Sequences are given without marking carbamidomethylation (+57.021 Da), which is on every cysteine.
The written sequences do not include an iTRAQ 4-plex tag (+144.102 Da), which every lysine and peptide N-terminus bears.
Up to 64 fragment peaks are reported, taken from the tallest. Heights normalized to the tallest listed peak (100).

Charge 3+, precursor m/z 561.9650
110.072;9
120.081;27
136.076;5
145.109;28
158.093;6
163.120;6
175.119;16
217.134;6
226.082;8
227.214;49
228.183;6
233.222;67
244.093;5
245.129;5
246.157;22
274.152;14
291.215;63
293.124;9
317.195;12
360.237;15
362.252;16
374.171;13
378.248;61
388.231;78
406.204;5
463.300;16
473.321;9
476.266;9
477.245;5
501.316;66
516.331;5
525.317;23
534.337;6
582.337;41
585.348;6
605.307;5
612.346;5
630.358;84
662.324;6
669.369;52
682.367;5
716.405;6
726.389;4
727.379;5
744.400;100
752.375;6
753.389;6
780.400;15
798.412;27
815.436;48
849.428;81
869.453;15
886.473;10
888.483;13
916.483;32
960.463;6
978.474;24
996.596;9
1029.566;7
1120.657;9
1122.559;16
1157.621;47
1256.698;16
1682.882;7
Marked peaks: 744.40 is b6; 630.36 is b5; 388.23 is b3; 501.32 is b4; 291.22 is y1; 378.25 is y2; 669.37 is y5; 815.44 is b7; 582.34 is y4; 145.11 is cleaved tag; 798.41 is y6; 120.08 is immonium F; 525.32 is y3; 246.16 is b1; 360.24 is a3; 780.40 is y6-H2O; 869.45 is y7; 317.20 is b2; 886.47 is b8; 473.32 is a4; 226.08 is internal EN-H2O; 716.41 is a6; 244.09 is internal EN; 612.35 is b5-H2O; 727.38 is b6-NH3; 726.39 is b6-H2O
Candidate sequences:
1. TAALENAAESGFSK: 99%
PTMs: only the fixed ones
Theoretical neutral mass: 1682.8719 Da
Matched intensity: 59%
Cleavages seen: 13 of 13
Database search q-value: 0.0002
Protein: Small ribosomal subunit protein uS2 (rpsB, Q5F5F3)
Position in protein: 118-131
Organism: Neisseria gonorrhoeae
Order taken from the database: none

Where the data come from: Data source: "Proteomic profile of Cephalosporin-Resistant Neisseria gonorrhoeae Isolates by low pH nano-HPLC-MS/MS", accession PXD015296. The sample derives from Neisseria gonorrhoeae. The study compares the whole-cell proteomes of three extended-spectrum cephalosporin-resistant Neisseria gonorrhoeae clinical isolates with the susceptible reference strain ATCC 49226 to explore resistance mechanisms. All four strains were labelled with iTRAQ 4plex, mixed, and fractionated by high-pH reversed-phase chromatography before low-pH nano-LC-MS/MS. The sample: material: cells; medium: GC agar; time: 20 h growth; extract: whole-cell lysate, tryptic peptides; itraq channels: reference strain ATCC 49226 (114) and three cephalosporin-resistant clinical isolates (115, 116, 117). The sample was digested using trypsin. Mass spectrometer used: Q Exactive.